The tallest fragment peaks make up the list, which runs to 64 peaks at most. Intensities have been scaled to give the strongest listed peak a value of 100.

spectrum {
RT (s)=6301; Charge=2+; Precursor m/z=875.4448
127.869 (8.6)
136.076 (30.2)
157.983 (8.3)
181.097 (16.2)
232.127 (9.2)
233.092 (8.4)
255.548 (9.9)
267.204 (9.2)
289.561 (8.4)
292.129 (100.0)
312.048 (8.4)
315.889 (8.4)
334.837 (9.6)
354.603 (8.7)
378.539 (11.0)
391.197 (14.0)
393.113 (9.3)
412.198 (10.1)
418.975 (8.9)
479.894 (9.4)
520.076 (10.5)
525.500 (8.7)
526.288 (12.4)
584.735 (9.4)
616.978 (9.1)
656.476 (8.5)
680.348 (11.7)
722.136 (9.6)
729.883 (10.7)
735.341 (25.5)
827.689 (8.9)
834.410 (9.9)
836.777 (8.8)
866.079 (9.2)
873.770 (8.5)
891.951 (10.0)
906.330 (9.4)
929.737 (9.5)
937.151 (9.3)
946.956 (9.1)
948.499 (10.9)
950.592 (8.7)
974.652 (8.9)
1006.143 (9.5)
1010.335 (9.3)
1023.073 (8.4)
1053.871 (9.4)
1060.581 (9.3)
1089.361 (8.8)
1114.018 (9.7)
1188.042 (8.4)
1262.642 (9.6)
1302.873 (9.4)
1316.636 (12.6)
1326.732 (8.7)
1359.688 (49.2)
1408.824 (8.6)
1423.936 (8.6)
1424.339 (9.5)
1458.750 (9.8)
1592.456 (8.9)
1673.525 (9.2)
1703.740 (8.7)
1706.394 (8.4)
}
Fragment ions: y6 (735.34), y7 +V (834.41), y9 +IL (1060.58), y11 +SD (1262.64), y12 +P (1359.69), y12++ (680.35), y13 +V (1458.75), y13++ (729.88), b2 +YQ (292.13), b3 +V (391.20), int PSDIL (526.29), immonium Y (136.08)
Best match: YQVPSDILVSGWETR
Assignment confidence: 90%
Elemental formula: C79H120N20O25; Precursor error: +1.0 ppm; Intensity explained: 38%; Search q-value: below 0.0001; Protein match: Glucosidase II subunit alpha (CHLRE_03g190500v5, A0A2K3DYA8); Position in protein: 102-116; Taxon: Chlamydomonas reinhardtii; Stretches of unproven order: Y1-Q2, S5-D6, S10-R15

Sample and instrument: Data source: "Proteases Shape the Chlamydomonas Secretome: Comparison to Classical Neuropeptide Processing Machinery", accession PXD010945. The sample is from Chlamydomonas reinhardtii. Sample conditions: material: soluble secretome of mating gametes; extract: SDS-PAGE gel slice, tryptic digest. Digested with trypsin. Instrument of acquisition: Orbitrap Fusion.